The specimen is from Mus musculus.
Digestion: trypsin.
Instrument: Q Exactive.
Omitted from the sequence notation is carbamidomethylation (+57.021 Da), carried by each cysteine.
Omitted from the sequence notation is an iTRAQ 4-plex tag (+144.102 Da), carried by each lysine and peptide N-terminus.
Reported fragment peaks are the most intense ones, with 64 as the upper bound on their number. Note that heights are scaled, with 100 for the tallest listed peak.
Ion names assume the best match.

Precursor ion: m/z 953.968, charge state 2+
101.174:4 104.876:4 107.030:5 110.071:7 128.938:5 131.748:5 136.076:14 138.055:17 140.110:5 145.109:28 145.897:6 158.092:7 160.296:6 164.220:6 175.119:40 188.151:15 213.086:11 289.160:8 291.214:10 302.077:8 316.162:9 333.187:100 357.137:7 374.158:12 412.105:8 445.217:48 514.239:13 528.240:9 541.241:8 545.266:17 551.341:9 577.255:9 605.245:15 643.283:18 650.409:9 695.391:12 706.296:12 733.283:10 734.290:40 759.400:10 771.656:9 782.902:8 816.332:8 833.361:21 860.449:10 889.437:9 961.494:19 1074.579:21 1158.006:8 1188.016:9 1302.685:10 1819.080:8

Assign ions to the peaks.
cleaved tag 145.109
y1-NH3 158.092
y1 175.119
a1 188.151
int. PD 213.086
y3-NH3 316.162
y3 333.187
b3 445.217
y5-NH3 528.240
y5 545.266
a4 577.255
b4 605.245
a5 706.296
b5 734.290
y7 759.400
b6-NH3 816.332
b6 833.361
y8 860.449
y9 961.494
y10 1074.579
y12 1302.685

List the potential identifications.
#1 ANDCEVLTTLTPDTGR | high, 99%

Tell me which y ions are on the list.
y1, y3, y5, y7, y8, y9, y10 and y12.

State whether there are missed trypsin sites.
There are none.

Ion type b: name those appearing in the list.
b3, b4, b5 and b6.

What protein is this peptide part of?
26S proteasome non-ATPase regulatory subunit 4 (Psmd4, O35226), residues 55 to 70.